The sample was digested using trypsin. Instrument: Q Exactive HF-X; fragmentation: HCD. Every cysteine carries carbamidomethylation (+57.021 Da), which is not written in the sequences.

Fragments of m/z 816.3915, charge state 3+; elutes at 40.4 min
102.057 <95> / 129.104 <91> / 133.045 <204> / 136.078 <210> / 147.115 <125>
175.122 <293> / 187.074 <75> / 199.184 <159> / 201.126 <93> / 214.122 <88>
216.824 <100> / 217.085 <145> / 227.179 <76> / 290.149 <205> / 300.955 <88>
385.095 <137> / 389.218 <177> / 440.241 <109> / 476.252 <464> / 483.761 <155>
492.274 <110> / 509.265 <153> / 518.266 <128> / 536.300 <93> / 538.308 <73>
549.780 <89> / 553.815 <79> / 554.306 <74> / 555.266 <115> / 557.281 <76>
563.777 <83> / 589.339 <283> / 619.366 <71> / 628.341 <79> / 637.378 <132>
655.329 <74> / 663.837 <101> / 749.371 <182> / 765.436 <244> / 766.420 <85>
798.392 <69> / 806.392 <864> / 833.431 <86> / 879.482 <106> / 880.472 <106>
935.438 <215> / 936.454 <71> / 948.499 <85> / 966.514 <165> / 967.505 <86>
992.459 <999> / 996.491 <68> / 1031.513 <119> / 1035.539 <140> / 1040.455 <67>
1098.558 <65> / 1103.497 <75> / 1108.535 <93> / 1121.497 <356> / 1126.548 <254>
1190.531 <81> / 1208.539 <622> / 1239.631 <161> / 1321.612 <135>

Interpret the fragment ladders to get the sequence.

A precursor at m/z 816.3915 with charge 3+ means a neutral mass of 2446.153 Da.

The y ladder begins at 19.018 (water plus a proton) and is read from the C-terminus:
y1 175.122: +156.104 = R
y2 290.149: +115.027 = D
y3 389.218: +99.069 = V
y4 476.252: +87.034 = S
y5 589.339: +113.087 = L/I
y6 749.371: +160.032 = C(+57.02)
y7 806.392: +57.021 = G
y8 935.438: +129.046 = E
y9 992.459: +57.021 = G
y10 1121.497: +129.038 = E
y11 1208.539: +87.042 = S
Taking the last y ion from MH+ leaves 1238.62 = a stretch of undetermined residues

The b series is read from the N-terminus and starts from a proton (1.007):
b2 227.179: +226.172 = tentatively L/I + L/I
b ion 538.308: +311.129 = a stretch of undetermined residues
b ion 637.378: +99.070 = V
b ion 765.436: +128.058 = Q
b ion 879.482: +114.046 = N
b ion 966.514: +87.032 = S
b ion 1126.548: +160.034 = C(+57.02)
b ion 1239.631: +113.083 = L/I

Result: [226.172][311.129]VQNSCLSEGEGCLSVDR, incomplete where a mass is shown. L is written for L/I.

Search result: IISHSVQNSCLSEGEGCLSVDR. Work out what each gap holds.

226.172: II, 226.168 by calculation
311.129: SHS, 311.123 by calculation
Peptide mass: 2446.122 Da (calculated).

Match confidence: firm, 99%
Peak labels: 175.122 [y1], 290.149 [y2], 389.218 [y3], 476.252 [y4], 589.339 [y5], 749.371 [y6], 806.392 [y7], 935.438 [y8], 992.459 [y9], 1121.497 [y10], 1208.539 [y11], 227.179 [b2], 538.308 [b5], 637.378 [b6], 765.436 [b7], 879.482 [b8], 440.241 [b8++], 966.514 [b9], 483.761 [b9++], 1126.548 [b10], 563.777 [b10++], 1239.631 [b11], 663.837 [b12++], 1103.497 [y10-H2O], 1190.531 [y11-H2O], 619.366 [b6-H2O], 948.499 [b9-H2O], 1108.535 [b10-H2O], 555.266 [b10-NH3++], 655.329 [b12-NH3++], 199.184 [a2], 1098.558 [a10], 187.074 [int(EG)], 201.126 [int(IS)], 217.085 [int(SE)], 102.057 [E immonium], 133.045 [C(cam) immonium]